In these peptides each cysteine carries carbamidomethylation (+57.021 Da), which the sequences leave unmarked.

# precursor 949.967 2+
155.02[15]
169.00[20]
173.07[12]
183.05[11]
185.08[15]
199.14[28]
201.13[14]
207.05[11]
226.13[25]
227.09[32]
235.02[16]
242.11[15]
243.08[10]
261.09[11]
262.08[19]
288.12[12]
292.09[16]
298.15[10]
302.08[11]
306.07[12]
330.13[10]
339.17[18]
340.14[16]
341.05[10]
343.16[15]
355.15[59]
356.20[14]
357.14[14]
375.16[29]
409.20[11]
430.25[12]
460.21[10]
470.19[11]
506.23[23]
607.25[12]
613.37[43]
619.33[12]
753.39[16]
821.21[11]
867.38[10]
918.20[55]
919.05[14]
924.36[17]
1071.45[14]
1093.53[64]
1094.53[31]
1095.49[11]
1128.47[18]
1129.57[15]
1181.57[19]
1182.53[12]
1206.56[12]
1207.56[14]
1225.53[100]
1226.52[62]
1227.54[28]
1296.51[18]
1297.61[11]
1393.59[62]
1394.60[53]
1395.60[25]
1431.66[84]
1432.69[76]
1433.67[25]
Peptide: ISFGTPAPGFSSMLYGMK[Label:13C(6)15N(2)], 99%
Monoisotopic mass: 1897.9198 Da
Intensity explained: 37%
Cleavages seen: 10 of 17
Protein's organism: Homo sapiens
Precursor neutral mass: 1897.919 Da
Order taken from the database: I1-S2, F3-T5, S11-M13, L14-Y15, G16-M17
Peak identities:
155.02	y1
173.07	a2
183.05	b2-18
201.13	b2
330.13	b3-18
343.16	y3
506.23	y4 or b5
613.37	y11^2
619.33	y5
753.39	b8-18
924.36	y8
1071.45	y9
1128.47	y10
1129.57	y10 13C
1207.56	y11-18
1225.53	y11
1226.52	y11 13C
1296.51	y12
1297.61	y12 13C
1393.59	y13
1394.60	y13 13C

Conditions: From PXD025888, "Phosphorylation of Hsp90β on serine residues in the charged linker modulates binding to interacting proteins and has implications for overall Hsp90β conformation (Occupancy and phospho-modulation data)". The sample under study is from Homo sapiens. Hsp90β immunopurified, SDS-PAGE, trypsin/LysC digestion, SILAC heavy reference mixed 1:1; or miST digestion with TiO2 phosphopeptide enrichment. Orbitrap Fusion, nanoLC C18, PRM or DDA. The instrument was Orbitrap Fusion. Fragment m/z values are accurate only to about 0.5.